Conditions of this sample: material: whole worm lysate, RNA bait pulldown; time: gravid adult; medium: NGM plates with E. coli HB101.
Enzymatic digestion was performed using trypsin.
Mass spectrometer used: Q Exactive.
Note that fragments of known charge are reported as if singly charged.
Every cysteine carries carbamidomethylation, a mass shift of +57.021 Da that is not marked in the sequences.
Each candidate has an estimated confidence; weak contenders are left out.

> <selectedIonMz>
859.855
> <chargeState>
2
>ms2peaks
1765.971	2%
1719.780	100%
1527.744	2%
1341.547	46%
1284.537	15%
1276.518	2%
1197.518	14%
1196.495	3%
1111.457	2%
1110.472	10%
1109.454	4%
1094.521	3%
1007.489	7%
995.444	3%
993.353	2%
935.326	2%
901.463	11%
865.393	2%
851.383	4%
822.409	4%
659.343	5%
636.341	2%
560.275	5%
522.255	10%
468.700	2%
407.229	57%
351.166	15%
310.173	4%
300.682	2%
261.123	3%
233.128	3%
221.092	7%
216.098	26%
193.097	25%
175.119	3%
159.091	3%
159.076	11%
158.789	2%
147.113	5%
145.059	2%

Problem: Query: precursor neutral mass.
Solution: Result 1717.695 Da; calc: (m/z − 1.00728) × 2.

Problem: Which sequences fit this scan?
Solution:
1. SAGYGSSDEDDIDPYK (0.99)

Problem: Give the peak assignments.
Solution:
147.113 → y1
159.076 → b2
216.098 → b3
310.173 → y2
407.229 → y3
522.255 → y4
865.393 → y7
1109.454 → y9
1196.495 → y10